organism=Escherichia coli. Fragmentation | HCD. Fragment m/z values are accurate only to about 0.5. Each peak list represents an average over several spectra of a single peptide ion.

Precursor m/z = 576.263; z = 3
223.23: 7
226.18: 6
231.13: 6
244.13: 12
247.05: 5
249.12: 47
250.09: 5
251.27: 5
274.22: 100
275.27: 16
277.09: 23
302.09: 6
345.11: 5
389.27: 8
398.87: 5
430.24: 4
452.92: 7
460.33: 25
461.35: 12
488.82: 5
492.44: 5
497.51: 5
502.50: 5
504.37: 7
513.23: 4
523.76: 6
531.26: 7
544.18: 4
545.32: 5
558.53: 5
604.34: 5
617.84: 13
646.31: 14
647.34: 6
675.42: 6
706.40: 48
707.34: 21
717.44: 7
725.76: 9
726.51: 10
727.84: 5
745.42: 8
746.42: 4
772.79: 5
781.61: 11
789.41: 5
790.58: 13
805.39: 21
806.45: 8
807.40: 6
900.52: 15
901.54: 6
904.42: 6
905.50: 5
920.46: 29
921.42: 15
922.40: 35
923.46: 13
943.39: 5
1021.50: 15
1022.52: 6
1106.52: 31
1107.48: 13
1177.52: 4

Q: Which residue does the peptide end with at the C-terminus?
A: Arginine (R)

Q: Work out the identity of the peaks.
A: y(2) +VR (274.22), y(3) +D (389.27), y(4) +A (460.33), y(6) +MD (706.40), y(7) +V (805.39), y(8) +D (920.46), y(9) +W (1106.52), y(10)²⁺ +K (617.84), y(11)²⁺ +D (675.42), y(12)²⁺ +T (725.76), y(13)²⁺ +E (790.58), b(2) +FE (277.09), b(7) (922.40), b(8) +V (1021.50), y(13)-H2O²⁺ (781.61), b(5)-NH3 (604.34), b(6)-H2O (789.41), b(7)-H2O (904.42), a(2) (249.12), y(6) isotope (707.34), y(7) isotope (806.45), y(8) isotope (921.42), b(7) isotope (923.46), b(8) isotope (1022.52), y(9) isotope (1107.48)

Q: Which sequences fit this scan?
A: FETDKWDVMDADVR
Certainty: firm